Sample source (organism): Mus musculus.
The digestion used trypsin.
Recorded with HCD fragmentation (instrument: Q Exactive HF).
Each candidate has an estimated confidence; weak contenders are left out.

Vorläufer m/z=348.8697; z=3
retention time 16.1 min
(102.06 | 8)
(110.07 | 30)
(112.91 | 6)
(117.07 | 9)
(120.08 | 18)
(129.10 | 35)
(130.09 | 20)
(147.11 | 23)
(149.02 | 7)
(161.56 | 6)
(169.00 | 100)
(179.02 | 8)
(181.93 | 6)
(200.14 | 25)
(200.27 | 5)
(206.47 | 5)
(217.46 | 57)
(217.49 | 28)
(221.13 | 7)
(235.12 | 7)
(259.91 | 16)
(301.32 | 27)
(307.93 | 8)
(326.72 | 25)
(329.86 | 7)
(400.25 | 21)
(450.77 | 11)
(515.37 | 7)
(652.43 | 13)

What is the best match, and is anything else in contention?
GSTFHRVIK
Est. probability: 99%
Not ruled out: -

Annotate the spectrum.
110.07: H immonium | 117.07: a2 | 120.08: F immonium | 129.10: y1-H2O | 130.09: y1-NH3 | 147.11: y1 | 326.72: y5++ | 329.86: y8+++ | 400.25: y6++ | 450.77: y7++ | 515.37: y4 | 652.43: y5